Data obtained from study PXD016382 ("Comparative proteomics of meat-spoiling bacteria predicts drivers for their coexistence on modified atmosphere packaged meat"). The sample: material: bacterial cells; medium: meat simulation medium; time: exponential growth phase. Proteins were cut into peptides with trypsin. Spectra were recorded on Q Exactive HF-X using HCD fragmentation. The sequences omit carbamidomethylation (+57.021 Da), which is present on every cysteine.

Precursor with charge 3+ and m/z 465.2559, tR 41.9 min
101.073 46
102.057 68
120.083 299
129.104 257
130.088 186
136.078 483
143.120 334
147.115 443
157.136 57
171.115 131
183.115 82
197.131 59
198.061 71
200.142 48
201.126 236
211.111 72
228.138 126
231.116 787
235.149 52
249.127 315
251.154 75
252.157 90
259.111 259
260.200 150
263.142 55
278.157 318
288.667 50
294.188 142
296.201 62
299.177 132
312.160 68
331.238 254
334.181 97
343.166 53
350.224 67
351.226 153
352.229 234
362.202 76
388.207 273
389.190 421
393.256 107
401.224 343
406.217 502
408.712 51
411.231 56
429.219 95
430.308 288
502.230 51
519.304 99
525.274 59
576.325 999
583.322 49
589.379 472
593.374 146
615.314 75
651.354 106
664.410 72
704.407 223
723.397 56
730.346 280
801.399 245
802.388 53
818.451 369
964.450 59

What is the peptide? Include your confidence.
DLRETDAYVALK [99%]

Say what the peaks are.
102.06 is imm(E) | 129.10 is y1-H2O | 130.09 is y1-NH3 | 136.08 is imm(Y) | 147.12 is y1 | 201.13 is a2 | 211.11 is b2-H2O | 249.13 is b4-NH3++ | 260.20 is y2 | 331.24 is y3 | 334.18 is int. AYV | 430.31 is y4 | 502.23 is int. RETD | 583.32 is y10++ | 593.37 is y5 | 615.31 is b5 | 664.41 is y6 | 730.35 is b6 | 964.45 is b8

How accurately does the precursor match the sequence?
The deviation from the calculated m/z of 465.2489 is +15.0 ppm.

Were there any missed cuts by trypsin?
1, after R3.

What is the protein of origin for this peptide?
UPF0342 protein MX635_07290 (MX635_07290, A0AAW8R8U0, Carnobacterium divergens), residues 15 to 26; the same sequence is also encoded elsewhere (other genes: 1).

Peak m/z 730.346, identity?
The peak at m/z 730.346 comes from b6, that is, the first 6 residues (DLRETD), charge 1+.